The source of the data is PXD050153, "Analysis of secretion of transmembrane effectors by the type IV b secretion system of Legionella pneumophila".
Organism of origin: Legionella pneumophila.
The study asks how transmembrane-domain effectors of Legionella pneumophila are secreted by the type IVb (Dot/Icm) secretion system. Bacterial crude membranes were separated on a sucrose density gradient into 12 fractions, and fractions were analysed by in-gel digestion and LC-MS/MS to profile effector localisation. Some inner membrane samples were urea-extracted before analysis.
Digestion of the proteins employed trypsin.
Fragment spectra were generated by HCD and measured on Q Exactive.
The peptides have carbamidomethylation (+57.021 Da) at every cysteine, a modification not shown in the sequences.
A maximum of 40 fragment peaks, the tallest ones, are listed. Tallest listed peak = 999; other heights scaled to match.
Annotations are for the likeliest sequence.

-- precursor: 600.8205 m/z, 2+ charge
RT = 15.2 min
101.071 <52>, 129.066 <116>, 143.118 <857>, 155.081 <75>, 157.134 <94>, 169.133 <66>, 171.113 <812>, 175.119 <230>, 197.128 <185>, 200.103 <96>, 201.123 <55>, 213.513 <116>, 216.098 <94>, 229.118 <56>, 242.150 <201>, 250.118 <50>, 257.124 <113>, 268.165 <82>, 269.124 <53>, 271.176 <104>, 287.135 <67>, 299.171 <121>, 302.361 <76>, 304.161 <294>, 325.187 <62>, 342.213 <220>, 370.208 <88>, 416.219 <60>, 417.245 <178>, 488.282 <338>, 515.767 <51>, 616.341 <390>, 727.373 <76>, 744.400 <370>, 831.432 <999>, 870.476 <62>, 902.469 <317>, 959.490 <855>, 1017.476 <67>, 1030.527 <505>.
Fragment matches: 175.12 -> y1 +R | 304.16 -> y2 +E | 417.25 -> y3 +I | 488.28 -> y4 +A | 616.34 -> y5 +Q | 744.40 -> y6 +Q | 831.43 -> y7 +S | 416.22 -> y7^2 | 902.47 -> y8 +A | 959.49 -> y9 +G | 1030.53 -> y10 +A | 515.77 -> y10^2 | 171.11 -> b2 +GL | 242.15 -> b3 +A | 299.17 -> b4 +G | 370.21 -> b5 +A | 287.14 -> y2-NH3 | 727.37 -> y6-NH3 | 143.12 -> a2 | 271.18 -> a4 | 342.21 -> a5 | 129.07 -> int. AG | 200.10 -> int. QA | 216.10 -> int. SQ | 257.12 -> int. QQ | 101.07 -> imm(Q)
Likeliest peptide: GLAGASQQAIER
Confidence: firm
Modifications: none
Calculated monoisotopic mass: 1199.6258 Da
Cleavages seen: 10 of 11
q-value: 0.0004
Residues the ladder does not order: G1-L2